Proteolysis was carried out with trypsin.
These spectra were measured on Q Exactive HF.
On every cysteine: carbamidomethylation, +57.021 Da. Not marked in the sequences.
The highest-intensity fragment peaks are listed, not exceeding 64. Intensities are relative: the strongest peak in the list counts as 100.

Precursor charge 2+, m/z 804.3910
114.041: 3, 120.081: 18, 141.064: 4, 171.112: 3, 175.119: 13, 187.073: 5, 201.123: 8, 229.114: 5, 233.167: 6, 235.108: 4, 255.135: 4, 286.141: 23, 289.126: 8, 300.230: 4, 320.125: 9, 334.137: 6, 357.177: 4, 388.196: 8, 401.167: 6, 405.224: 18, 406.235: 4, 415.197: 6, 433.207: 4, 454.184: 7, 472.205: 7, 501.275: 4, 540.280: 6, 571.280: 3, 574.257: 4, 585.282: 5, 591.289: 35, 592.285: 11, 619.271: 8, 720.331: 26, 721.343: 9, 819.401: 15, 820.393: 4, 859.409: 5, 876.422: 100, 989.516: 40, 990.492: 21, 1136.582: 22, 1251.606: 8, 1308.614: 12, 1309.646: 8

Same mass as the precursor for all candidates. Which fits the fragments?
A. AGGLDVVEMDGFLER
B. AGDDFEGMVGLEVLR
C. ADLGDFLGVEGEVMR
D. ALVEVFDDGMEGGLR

C, i.e. ADLGDFLGVEGEVMR. How many b and y ions does each candidate match? 1 for A, 1 for B, 14 for C and 1 for D.

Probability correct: 99%
Ions assigned: 175.119 [y1]; 405.224 [y3]; 591.289 [y5]; 720.331 [y6]; 819.401 [y7]; 876.422 [y8]; 989.516 [y9]; 1136.582 [y10]; 1251.606 [y11]; 1308.614 [y12]; 187.073 [b2]; 357.177 [b4]; 472.205 [b5]; 619.271 [b6]; 388.196 [y3-17]; 574.257 [y5-17]; 859.409 [y8-17]; 171.112 [int LG]; 286.141 [int DLG]; 320.125 [int GDF]; 401.167 [int DLGD]; 433.207 [int LGDF]; 120.081 [imm. F]